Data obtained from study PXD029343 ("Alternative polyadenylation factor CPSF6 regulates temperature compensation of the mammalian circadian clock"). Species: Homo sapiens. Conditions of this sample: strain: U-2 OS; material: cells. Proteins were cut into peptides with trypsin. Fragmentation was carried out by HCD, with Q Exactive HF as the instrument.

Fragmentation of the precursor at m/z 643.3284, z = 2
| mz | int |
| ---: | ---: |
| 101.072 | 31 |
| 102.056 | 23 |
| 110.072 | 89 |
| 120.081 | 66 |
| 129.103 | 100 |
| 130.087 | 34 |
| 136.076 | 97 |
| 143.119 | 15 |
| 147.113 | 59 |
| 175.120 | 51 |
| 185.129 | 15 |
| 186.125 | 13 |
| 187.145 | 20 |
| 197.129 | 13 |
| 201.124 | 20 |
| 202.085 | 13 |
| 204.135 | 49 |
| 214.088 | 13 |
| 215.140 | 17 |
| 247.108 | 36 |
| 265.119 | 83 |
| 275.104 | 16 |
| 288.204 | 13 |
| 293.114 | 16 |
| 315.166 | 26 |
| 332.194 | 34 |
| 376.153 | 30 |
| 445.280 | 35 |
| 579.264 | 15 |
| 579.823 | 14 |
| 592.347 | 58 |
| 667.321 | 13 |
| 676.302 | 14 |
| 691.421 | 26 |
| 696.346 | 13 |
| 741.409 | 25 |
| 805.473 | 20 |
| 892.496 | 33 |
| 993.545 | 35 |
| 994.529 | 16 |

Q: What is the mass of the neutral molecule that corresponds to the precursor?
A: The neutral mass is 1284.642 Da, from (m/z − 1.00728) × 2.

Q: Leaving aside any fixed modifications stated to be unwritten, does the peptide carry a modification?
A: Negative.

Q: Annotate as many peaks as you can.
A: 147.11: y(1) +K, 204.14: y(2) +G, 332.19: y(3) +Q, 445.28: y(4) +L, 592.35: y(5) +F, 691.42: y(6) +V, 805.47: y(7) +N, 892.50: y(8) +S, 993.55: y(9) +T, 293.11: b(2) +EY, 129.10: y(1)-H2O, 130.09: y(1)-NH3, 186.13: y(2)-H2O, 315.17: y(3)-NH3, 275.10: b(2)-H2O, 376.15: b(3)-H2O, 676.30: b(6)-H2O, 102.06: a(1), 265.12: a(2), 202.09: SN internal, 101.07: Imm-Q, 120.08: Imm-F, 136.08: Imm-Y

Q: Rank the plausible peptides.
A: EYTSNVFLQGK (very high, 99%)